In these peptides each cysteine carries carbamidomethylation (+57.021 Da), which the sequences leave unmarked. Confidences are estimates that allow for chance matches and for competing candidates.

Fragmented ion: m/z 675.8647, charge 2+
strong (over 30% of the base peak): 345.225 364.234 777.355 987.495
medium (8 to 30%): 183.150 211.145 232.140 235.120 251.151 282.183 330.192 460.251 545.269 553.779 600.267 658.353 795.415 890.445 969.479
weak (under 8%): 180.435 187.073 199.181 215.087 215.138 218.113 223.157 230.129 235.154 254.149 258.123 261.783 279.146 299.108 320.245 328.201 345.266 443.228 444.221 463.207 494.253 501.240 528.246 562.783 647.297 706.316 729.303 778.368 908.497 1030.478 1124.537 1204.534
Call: LKAM[Oxidation]TPANYIGR [highly likely, 85%]
Molecular formula: C59H99N17O17S
Precursor mass error: +1.7 ppm
Explained intensity: 25%
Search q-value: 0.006
Order taken from the database: L1-M4, T5-P6, A7-Y9, G11-R12
Peaks accounted for: y2 (232.140); y3-NH3 (328.201); y3 (345.225); b4-NH3 (443.228); b4 (460.251); b6 (658.353)

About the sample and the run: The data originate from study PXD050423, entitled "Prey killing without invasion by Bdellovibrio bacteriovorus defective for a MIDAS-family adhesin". Conditions of this sample: organism: Escherichia coli prey with Bdellovibrio bacteriovorus predator; strain: B. bacteriovorus HD100 Δbd0875 on E. coli S17-1; material: empty bdelloplasts enriched by Percoll gradient; genotype: predator deletion of bd0875 (MIDAS adhesin). enzyme=trypsin. These are HCD spectra acquired on Q Exactive.